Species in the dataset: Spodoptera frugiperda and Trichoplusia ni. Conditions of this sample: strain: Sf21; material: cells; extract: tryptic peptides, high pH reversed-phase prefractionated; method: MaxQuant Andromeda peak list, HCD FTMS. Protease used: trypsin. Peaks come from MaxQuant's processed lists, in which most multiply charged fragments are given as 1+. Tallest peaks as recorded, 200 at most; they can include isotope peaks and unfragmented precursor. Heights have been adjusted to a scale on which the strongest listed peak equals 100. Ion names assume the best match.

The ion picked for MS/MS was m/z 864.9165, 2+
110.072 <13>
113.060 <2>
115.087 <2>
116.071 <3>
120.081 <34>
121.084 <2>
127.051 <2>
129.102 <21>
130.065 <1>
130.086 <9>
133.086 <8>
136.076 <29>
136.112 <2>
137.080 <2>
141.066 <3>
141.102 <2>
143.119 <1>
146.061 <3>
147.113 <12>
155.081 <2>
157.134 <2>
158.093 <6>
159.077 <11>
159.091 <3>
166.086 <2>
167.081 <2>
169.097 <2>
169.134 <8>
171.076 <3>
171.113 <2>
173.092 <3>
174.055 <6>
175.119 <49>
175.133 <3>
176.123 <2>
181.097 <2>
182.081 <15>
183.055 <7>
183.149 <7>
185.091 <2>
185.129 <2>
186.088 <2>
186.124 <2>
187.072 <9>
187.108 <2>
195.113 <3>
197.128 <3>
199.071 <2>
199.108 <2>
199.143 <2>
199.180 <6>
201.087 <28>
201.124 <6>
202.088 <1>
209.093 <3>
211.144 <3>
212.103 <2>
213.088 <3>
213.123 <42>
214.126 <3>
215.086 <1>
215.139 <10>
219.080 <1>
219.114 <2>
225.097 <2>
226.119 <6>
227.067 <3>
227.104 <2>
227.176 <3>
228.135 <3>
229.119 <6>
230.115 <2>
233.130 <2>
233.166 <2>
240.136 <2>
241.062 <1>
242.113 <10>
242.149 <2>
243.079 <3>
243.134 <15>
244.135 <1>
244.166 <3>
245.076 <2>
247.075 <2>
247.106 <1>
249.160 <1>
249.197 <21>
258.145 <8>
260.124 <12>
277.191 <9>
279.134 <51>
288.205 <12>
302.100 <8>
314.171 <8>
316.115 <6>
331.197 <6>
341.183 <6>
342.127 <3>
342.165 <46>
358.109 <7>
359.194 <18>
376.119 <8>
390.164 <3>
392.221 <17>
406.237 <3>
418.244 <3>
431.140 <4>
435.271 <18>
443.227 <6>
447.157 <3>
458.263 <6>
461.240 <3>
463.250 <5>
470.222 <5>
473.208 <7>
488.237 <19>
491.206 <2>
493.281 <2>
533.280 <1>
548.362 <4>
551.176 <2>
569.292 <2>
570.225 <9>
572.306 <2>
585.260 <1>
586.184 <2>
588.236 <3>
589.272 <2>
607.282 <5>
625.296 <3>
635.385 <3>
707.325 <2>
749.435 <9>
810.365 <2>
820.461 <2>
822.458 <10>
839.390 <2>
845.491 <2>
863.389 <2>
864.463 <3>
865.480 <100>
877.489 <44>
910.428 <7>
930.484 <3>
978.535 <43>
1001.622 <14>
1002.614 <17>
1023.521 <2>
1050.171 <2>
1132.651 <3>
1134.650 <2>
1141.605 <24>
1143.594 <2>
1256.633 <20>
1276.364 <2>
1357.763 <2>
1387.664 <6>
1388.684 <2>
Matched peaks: y1 +R 175.119 | y2 +L 288.205 | y3 +F 435.271 | y4 +I 548.362 | y5 +S 635.385 | y6 +N 749.435 | y7 +A 820.461 | y8 +G 877.489 | y9 +T 978.535 | y10 +Y 1141.605 | y11 +D 1256.633 | y12 +M 1387.664 | b2 +(+27.99)-IA 213.123 | b3 +E 342.165 | b4 +M 473.208 | b5 +D 588.236 | y1-NH3 158.093 | y3-NH3 418.244 | b2-H2O 195.113 | b5-H2O 570.225 | a2 185.129 | a3 314.171 | internal-TG-H2O 141.066 | internal-TG 159.077 | internal-AE-CO 173.092 | internal-AN 186.088 | internal-AE 201.087 | internal-SI 201.124 | internal-TGA-H2O 212.103 | internal-MD-CO 219.080 | internal-TGA 230.115 | internal-MD 247.075 | internal-EMD-H2O 358.109 | internal-EMD 376.119 | internal-AEMD 447.157 | imm F 120.081 | imm Y 136.076 | imm F+i 121.084 | imm Y+i 137.080 | y1+i 176.123 | internal-AE+i 202.088 | b2+i 214.126
Candidate: (+27.99)-IAEMDYTGANSIFLR
ID confidence: 0.85
Next best: nothing close
Formula: C76H117N19O25S
Calculated monoisotopic mass: 1727.8189 Da
Matched intensity: 43%
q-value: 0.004
Residues the ladder does not order: I1-A2